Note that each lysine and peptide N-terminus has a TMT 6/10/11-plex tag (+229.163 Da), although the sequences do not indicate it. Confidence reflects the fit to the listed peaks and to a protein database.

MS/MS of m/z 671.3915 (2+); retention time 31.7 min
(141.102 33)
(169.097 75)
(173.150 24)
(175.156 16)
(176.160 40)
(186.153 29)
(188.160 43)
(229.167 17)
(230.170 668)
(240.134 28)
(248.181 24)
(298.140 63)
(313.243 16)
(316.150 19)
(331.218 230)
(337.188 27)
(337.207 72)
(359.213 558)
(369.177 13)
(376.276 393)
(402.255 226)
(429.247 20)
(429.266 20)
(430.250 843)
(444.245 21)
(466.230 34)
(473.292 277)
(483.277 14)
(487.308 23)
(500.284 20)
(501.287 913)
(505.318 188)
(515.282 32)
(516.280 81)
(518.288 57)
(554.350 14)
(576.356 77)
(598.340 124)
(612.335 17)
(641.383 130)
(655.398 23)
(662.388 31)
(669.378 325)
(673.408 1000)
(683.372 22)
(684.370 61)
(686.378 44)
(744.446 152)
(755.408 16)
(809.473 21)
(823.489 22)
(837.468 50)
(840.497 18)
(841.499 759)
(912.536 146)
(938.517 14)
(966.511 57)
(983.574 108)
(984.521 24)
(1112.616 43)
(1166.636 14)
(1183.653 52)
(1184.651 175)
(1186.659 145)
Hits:
1. EAAPAPAEK (0.99)
Modified residues: only the fixed ones | Elemental formula: C54[13C]8H102N12[15N]2O18 | Bond coverage: 8 of 8 | From protein: Aspartyl beta-hydroxylase, isoform L (Asph, A0A0B4KFS5) | Protein positions: 558-566 | Stretches of unproven order: none
Fragment ions:
y4: 673.408
b3: 501.287
b2: 430.250
y6: 841.499
cleaved tag: 230.170
b1: 359.213
y1: 376.276
b5: 669.378
a3: 473.292
a1: 331.218
a2: 402.255
y2: 505.318
y5: 744.446
y7: 912.536
a5: 641.383
b4: 598.340
y8: 983.574
y3: 576.356
AP internal: 169.097
y4^2+: 337.207
PAE internal: 298.140
b8: 966.511
b7: 837.468
PAPAE internal: 466.230
AP-CO internal: 141.102
p-H2O^2+: 662.388
AAP internal: 240.134
APAP internal: 337.188
y4-H2O: 655.398
y2-H2O: 487.308
y6-H2O: 823.489
a7: 809.473
a8: 938.517
b3-H2O: 483.277
APAE internal: 369.177

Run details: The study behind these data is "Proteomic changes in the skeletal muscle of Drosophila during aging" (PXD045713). This one is from Drosophila melanogaster. Experimental condition: run type: fraction series; strain: w1118; material: thorax (skeletal muscle), male; mixed conditions: age 1 week and 8 weeks; fraction: 1. The digestion used trypsin. Instrument: Orbitrap Fusion; fragmentation: HCD.